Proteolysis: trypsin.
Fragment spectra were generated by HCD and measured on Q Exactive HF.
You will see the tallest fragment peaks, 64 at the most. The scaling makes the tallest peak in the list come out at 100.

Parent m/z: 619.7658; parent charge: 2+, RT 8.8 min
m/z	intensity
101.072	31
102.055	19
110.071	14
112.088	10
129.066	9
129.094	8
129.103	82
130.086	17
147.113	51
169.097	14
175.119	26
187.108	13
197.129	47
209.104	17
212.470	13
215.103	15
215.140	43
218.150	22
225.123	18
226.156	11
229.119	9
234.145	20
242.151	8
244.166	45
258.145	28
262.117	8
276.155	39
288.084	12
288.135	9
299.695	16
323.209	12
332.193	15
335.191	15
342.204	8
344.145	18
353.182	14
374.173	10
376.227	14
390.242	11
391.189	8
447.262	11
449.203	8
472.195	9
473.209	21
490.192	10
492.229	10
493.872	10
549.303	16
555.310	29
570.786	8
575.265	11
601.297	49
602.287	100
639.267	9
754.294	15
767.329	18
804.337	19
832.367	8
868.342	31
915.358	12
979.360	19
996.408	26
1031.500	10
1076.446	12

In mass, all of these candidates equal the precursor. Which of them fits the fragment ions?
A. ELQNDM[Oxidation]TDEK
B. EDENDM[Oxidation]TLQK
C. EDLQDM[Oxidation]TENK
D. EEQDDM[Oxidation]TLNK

Option A. Matching the b and y ions to the spectrum gives 8 for A, 1 for B, 1 for C and 1 for D.

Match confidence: 0.99
Ion assignments: y1 147.11; y2 276.16; y3 391.19; y4 492.23; y5 639.27; y6 754.29; y7 868.34; y8 996.41; y1-H2O 129.10; y1-NH3 130.09; y2-H2O 258.15; y5-CH4SO 575.27; y7-CH4SO 804.34; y8-NH3 979.36; y8-NH3++ 490.19; b2-H2O 225.12; b3-H2O 353.18; a1 102.06; a2 215.14; imm. Q 101.07